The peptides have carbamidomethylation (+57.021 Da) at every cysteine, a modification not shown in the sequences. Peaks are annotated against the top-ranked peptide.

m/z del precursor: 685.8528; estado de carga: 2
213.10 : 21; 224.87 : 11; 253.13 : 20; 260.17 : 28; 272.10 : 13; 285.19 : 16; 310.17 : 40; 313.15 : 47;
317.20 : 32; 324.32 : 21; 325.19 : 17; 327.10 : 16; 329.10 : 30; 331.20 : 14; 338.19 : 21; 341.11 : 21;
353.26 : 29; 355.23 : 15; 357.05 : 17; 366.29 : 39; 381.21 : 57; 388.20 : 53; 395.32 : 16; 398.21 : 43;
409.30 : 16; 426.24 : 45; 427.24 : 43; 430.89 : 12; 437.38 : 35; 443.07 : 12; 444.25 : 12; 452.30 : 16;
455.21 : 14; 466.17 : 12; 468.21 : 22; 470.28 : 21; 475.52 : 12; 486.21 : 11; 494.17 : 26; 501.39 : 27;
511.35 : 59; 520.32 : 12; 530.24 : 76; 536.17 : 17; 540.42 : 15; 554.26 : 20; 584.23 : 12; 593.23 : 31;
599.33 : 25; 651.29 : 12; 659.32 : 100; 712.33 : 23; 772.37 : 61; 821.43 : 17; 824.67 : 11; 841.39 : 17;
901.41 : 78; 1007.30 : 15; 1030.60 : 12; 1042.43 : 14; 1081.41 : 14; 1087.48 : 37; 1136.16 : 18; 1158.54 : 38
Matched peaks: {"272.10": "y2 +PR", "329.10": "y3 +G", "443.07": "y4 +N", "530.24": "y5 +S", "659.32": "y6 +E", "772.37": "y7 +L", "901.41": "y8 +E", "1030.60": "y9 +E", "1087.48": "y10 +G", "1158.54": "y11 +A", "213.10": "b2 +VL", "341.11": "b4 +AG", "470.28": "b5 +E", "599.33": "b6 +E", "712.33": "b7 +L", "841.39": "b8 +E", "1042.43": "b10 +SN", "452.30": "b5-H2O", "1081.41": "b11-H2O"}
Proposed peptide: VLAGEELESNGPR
Confidence in the match: 0.99
Next best: none found
PTMs: none
Chemical formula: C57H95N17O22
Theoretical neutral mass: 1369.6838 Da
Precursor error: +5.3 ppm
Share of listed intensity explained: 37%
Backbone bonds with an ion: 10 of 12
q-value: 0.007
Observed mass: 1369.691 Da
Residues whose order the peaks leave open: V1-L2, P12-R13

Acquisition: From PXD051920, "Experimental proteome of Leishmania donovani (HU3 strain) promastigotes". The sample analysed here came from Leishmania donovani. Recorded for this sample: strain: HU3; material: promastigote cells; time: mid-logarithmic growth phase; medium: RPMI with 10% fetal bovine serum and hemin. Proteins were cut into peptides with trypsin. Recorded on LTQ Orbitrap Velos. MS2 resolution: low (0.5 m/z tolerance).